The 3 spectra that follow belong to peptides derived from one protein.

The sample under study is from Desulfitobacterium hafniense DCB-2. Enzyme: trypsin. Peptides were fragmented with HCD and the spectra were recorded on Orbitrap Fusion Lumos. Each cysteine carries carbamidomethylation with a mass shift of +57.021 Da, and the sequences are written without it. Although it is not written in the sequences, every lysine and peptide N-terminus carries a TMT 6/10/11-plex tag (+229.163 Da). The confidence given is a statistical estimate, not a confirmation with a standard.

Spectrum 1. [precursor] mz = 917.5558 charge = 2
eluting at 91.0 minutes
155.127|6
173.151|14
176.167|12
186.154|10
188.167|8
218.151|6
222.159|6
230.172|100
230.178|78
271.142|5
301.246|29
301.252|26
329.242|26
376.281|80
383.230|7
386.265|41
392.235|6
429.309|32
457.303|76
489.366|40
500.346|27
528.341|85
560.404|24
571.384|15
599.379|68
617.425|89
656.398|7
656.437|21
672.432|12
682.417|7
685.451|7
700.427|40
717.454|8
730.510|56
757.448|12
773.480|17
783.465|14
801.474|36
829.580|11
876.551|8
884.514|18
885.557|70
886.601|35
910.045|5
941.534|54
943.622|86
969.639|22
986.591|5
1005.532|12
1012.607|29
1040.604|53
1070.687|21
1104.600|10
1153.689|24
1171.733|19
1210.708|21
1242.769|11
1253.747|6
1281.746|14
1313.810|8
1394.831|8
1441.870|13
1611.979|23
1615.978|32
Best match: VGAAATTM[Oxidation]GVIGAIK
Assignment confidence: almost certain
Matched peaks:
whole tag: 230.17
internal GAAA: 271.14
a1: 301.25
b1: 329.24
y1: 376.28
b2: 386.27
a3: 429.31
b3: 457.30
y2: 489.37
a4: 500.35
b4: 528.34
y3: 560.40
a5: 571.38
b5: 599.38
y4: 617.43
a6: 672.43
b6-H2O: 682.42
b6: 700.43
y5: 730.51
a7: 773.48
b7-H2O: 783.47
b7: 801.47
y6: 829.58
b8-CH4SO: 884.51
precursor-CH4SO++: 885.56
y7: 886.60
b9-CH4SO: 941.53
y8-CH4SO: 969.64
b9: 1005.53
b10-CH4SO: 1040.60
y9-CH4SO: 1070.69
b10: 1104.60
b11-CH4SO: 1153.69
y10-CH4SO: 1171.73
b12-CH4SO: 1210.71
y11-CH4SO: 1242.77
b13-CH4SO: 1281.75
y12-CH4SO: 1313.81
b14-CH4SO: 1394.83
y14-CH4SO: 1441.87

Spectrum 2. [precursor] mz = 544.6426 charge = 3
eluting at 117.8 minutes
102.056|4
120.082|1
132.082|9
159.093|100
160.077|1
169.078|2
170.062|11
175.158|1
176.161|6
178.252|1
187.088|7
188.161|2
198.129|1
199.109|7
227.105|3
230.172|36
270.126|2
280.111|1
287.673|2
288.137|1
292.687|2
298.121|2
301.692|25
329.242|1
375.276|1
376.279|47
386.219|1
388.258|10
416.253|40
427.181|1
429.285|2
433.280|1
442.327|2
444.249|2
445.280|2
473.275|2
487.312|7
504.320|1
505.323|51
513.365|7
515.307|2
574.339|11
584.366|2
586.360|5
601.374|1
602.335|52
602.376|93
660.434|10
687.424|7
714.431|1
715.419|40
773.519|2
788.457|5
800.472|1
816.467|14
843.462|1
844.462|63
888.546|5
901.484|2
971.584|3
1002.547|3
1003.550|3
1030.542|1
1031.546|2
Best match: WWLEWPEK
Assignment confidence: almost certain
Matched peaks:
imm E: 102.06
imm W: 159.09
internal PE-CO: 199.11
internal PE: 227.11
whole tag: 230.17
y3-H2O++: 292.69
y3++: 301.69
y1: 376.28
y4-NH3++: 386.22
a1: 388.26
b1: 416.25
y2-H2O: 487.31
y2: 505.32
a2: 574.34
y3-H2O: 584.37
b2: 602.34
y3: 602.38
a3: 687.42
b3: 715.42
y4: 788.46
a4: 816.47
b4: 844.46
a5: 1002.55
b5: 1030.54
b5 isotope: 1031.55

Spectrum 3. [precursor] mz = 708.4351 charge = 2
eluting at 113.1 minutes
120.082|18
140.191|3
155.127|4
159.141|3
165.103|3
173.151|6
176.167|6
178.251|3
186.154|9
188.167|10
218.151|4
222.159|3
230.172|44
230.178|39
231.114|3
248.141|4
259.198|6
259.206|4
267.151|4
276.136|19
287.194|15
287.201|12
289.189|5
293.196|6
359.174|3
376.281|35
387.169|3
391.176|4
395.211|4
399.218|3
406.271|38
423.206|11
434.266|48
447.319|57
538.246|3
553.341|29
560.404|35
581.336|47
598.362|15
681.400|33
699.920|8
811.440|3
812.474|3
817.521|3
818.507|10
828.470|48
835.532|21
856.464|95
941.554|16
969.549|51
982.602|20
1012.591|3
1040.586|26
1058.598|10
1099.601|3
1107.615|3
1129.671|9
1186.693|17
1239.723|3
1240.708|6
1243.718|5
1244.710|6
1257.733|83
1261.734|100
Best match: GFFQFIAK
Assignment confidence: highly likely
Matched peaks:
imm F: 120.08
whole tag: 230.17
internal FQ-CO: 248.14
a1: 259.20
internal FQ: 276.14
b1: 287.19
y1: 376.28
a2: 406.27
internal FFQ: 423.21
b2: 434.27
y2: 447.32
a3: 553.34
y3: 560.40
b3: 581.34
precursor-NH3++: 699.92
y5-NH3: 818.51
a5: 828.47
y5: 835.53
b5: 856.46
a6: 941.55
b6: 969.55
y6: 982.60
a7: 1012.59
b7: 1040.59
y7: 1129.67

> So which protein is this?
3-chloro-4-hydroxyphenylacetate reductive dehalogenase (cprA, P81594).

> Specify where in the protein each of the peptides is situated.
VGAAATTMGVIGAIK (20-34), GFFQFIAK (114-121), WWLEWPEK (434-441).

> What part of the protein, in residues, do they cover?
covered=31; length=445 residues; coverage=7%